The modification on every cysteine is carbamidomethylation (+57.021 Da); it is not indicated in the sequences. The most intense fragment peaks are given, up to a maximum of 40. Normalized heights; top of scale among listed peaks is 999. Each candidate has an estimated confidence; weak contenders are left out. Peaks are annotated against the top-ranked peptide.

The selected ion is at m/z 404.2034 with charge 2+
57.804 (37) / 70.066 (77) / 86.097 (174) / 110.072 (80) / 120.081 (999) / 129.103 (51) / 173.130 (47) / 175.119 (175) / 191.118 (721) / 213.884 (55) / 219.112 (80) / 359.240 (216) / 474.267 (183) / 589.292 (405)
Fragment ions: 175.119: y1 +R; 359.240: y3 +AL; 474.267: y4 +D; 589.292: y5 +D; 219.112: b2 +AF; 191.118: a2; 86.097: imm L/I; 120.081: imm F
Matches:
- AFDDALR, confident
Modifications: none | Calculated mass: 806.3923 Da | Precursor mass error: -0.0 ppm | Intensity explained: 89% | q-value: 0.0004

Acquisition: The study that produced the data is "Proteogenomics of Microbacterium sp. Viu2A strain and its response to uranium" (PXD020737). The sample material stems from Microbacterium sp. Experimental condition: strain: Viu2A. Peptides were produced with trypsin as the protease. The mass spectrometer was Q Exactive HF.